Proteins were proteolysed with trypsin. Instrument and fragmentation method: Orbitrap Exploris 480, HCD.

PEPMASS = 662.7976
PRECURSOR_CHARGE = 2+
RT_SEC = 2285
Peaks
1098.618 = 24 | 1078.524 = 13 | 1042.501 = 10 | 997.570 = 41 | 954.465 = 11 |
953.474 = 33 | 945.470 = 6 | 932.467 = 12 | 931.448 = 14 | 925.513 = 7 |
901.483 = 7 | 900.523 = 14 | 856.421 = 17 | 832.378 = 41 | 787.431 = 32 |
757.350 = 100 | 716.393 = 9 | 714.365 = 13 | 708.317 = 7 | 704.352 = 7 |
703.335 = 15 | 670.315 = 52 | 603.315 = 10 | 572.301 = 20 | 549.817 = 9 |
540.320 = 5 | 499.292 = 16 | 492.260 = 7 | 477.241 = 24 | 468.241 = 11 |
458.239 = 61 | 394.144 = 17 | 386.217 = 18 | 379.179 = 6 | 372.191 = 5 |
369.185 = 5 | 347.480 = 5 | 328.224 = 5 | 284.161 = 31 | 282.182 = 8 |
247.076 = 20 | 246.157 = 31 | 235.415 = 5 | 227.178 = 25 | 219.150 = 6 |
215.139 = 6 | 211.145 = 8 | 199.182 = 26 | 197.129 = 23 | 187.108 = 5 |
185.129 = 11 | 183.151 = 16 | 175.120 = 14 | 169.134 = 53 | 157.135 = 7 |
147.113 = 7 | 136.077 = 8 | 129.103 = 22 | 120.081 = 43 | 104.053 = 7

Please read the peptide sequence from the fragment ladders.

Since the precursor at m/z 662.7976 has charge 2+, its neutral mass is 1323.581 Da.

Beginning at water plus a proton (19.018), read the y ions from the C-terminus:
y1 175.120: +156.102 = R
y3 386.217: +211.097 = possibly N + P
y4 572.301: +186.084 = W
y5 703.335: +131.034 = M
y6 832.378: +129.043 = E
y7 931.448: +99.070 = V
y8 1078.524: +147.076 = F
From the final y ion to the full peptide (MH+): 246.06 = possibly D + M

b ladder as read from the N-terminus, with a proton (1.007) as the base:
b2 247.076: +246.069 = possibly D + M
b3 394.144: +147.068 = F

That gives [246.069]FVEMW[211.097]R; these steps do not settle the rest.

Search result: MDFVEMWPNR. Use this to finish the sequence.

MD accounts for the 246.069 gap (calc. 246.067).
PN accounts for the 211.097 gap (calc. 211.096).
The peptide's calculated mass is 1323.574 Da.

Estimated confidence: 99%
Explained peaks:
  104.053 Imm-M
  120.081 Imm-F
  175.120 y1
  247.076 b2
  369.185 y3-NH3
  386.217 y3
  394.144 b3
  572.301 y4
  703.335 y5
  832.378 y6
  931.448 y7
  1078.524 y8